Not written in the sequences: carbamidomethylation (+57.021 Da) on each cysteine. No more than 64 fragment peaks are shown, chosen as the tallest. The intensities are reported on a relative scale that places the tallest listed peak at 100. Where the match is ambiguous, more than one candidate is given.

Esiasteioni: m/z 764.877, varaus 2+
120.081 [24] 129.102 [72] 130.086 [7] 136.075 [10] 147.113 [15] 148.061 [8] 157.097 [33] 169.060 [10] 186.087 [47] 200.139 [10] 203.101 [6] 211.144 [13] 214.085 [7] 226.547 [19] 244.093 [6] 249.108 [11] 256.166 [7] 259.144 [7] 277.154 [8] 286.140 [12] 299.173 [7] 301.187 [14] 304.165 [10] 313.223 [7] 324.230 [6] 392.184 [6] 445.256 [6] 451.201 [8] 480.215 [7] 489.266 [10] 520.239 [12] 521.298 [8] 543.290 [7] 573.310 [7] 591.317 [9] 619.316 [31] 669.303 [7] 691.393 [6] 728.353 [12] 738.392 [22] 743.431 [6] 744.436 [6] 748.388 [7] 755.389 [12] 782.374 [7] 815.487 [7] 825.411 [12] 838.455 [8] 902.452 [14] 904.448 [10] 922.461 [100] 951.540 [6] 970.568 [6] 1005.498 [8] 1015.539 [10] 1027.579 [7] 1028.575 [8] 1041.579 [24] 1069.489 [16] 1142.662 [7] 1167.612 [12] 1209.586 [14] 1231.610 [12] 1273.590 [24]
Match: GVVGFM(ox)PPHLQTTE - very strong
PTMs: oxidation on M6
Molecular formula: C68H105N17O21S
Matched intensity: 44%
Specificity: one end was not made by the enzyme
Residues the ladder does not order: G1-V2, G4-F5, H9-T12
Peaks accounted for:
148.061,y1
249.108,y2
728.353,y6
825.411,y7
922.461,y8
1069.489,y9
1273.590,y11
157.097,b2
256.166,b3
904.448,y8-H2O
1005.498,y9-CH4SO
1209.586,y11-CH4SO
543.290,b6-CH4SO
129.102,a2
304.165,internal VGF
445.256,internal PPHL
451.201,internal VGFM(ox)
573.310,internal PPHLQ
120.081,imm(F)

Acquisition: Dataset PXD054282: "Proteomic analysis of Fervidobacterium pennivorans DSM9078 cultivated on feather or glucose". Taxonomy: Fervidobacterium pennivorans DSM 9078. Experimental condition: strain: DSM 9078; genome: CP003260. Digestion of the proteins employed trypsin. Acquisition was done on Orbitrap Exploris 480.